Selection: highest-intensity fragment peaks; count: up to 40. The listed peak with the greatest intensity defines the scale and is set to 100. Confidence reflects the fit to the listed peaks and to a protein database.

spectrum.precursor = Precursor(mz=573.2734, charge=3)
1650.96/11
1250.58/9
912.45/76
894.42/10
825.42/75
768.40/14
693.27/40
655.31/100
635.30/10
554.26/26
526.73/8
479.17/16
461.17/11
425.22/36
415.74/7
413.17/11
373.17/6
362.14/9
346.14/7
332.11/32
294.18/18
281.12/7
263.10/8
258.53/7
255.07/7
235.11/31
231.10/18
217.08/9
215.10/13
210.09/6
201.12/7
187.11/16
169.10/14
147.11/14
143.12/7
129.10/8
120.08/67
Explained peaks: y1 +K at 147.11, y2 +F at 294.18, y3 +M at 425.22, y4 +E at 554.26, y5 +T at 655.31, y6 +L at 768.40, y7 +G at 825.42, y8 +S at 912.45, y11^2 +EDL at 635.30, b2 +VD at 215.10, b6 at 693.27, y1-H2O at 129.10, a2 at 187.11, int(LS) at 201.12, int(SE) at 217.08, int(TE) at 231.10, int(FS) at 235.11, int(DF) at 263.10, int(SED) at 332.11, int(TEM) at 362.14, int(DLSG) at 373.17, int(DFSE) at 479.17, F immonium at 120.08
Top candidate: VDFSEDLSGLTEMFK (0.99)
Molecular formula: C76H116N16O27S
Intensity explained: 84%
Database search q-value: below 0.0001
Organism: Mus musculus
Residues whose order the peaks leave open: V1-D2, F3-S4, E5-D6

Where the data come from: The sample analysed here came from Mus musculus. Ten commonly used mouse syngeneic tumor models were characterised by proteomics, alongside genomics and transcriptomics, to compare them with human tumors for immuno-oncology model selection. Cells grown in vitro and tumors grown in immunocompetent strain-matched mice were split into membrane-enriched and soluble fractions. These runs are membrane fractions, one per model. Recorded for this sample: strain: LLCsr; tumor type: lung cancer; extract: membrane-enriched fraction. Digested with trypsin. The spectra come from Q Exactive, and fragmentation was by HCD.